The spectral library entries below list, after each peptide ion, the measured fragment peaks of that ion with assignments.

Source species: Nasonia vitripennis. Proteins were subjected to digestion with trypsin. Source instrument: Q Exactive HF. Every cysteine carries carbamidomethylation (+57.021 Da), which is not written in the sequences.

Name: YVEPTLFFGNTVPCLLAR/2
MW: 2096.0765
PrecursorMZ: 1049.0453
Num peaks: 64
147.112 15
159.091 10
173.128 19
175.119 23 y1
181.096 12
183.149 12
199.107 16
201.123 27
211.143 10
227.102 10
235.144 33 a2
258.144 12
263.138 25 b2
294.181 15 internal PTL-18
312.189 14 internal PTL
345.138 16
356.143 11
388.253 12
392.185 14 b3
423.227 15
431.263 10
459.257 12 internal PTLF
470.234 12
545.272 13
570.293 15
573.261 18
687.383 19
729.407 100 y6
731.403 10
764.419 13
788.456 13
817.440 14
828.481 16 y7
853.452 15 y15^2
854.441 11
859.488 13
929.536 14 y8
974.515 18
993.002 29
1027.507 10
1041.522 13
1043.550 16 y9
1044.574 13
1087.603 20
1100.588 74 y10
1102.577 14
1171.571 13
1180.621 12
1200.697 19
1247.655 79 y11
1311.647 10
1312.651 10
1329.700 11
1394.722 67 y12
1416.727 12
1507.780 10 y13
1508.807 14
1509.811 15
1527.824 99
1615.824 11
1705.900 25 y15
1707.876 13
1887.951 13
1888.930 13
Estimated confidence: high, 99%

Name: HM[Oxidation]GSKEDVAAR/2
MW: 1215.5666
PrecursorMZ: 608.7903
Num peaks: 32
96.079 4
107.715 4
110.072 33 Imm-H
138.066 3
173.129 16
175.119 10 y1
193.109 12
204.076 3
216.114 3
221.103 15 b2-64
239.094 5
243.110 10
285.102 24 b2
315.168 4
416.261 15 y4
508.259 13 y10-64^2
540.257 23 y10^2
559.267 4
567.786 9
568.276 4
576.792 100 precursor-64^2
600.287 4 precursor-17^2
601.282 4
660.329 5 y6
775.386 17
788.415 3 y7
801.322 4 b7
875.463 3 y8
932.481 48 y9
1015.515 12 y10-64
1017.488 4
1079.525 10 y10
Estimated confidence: high, 99%